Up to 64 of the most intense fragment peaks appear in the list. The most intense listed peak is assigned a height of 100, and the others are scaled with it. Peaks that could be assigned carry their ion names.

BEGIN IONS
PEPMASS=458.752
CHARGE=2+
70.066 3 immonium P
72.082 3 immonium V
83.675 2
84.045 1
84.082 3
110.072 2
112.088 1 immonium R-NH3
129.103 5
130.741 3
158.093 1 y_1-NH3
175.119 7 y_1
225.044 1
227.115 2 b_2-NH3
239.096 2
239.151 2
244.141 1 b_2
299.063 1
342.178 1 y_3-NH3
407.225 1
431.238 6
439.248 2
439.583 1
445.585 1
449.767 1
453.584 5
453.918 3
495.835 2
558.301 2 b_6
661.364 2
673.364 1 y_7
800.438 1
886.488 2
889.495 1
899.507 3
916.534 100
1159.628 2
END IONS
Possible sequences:
#1 SRSAGVPSR | 0.90
Modified residues: none; Molecular formula: C36H65N15O13; Calculated monoisotopic mass: 915.4886 Da; Intensity explained: 13%; Backbone bonds with an ion: 3 of 8; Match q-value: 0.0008; From protein: Polypyrimidine tract-binding protein 1 (PTBP1, P26599); Location: 51-59; Species: Homo sapiens

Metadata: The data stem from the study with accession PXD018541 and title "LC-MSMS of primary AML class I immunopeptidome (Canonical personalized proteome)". The sample is from Homo sapiens. Conditions of this sample: material: xenograft tumor from NSG mouse; clinical group: acute myeloid leukemia; extract: MHC class I peptides. The peptides were not produced by a protease digestion step. These spectra were measured on Q Exactive HF.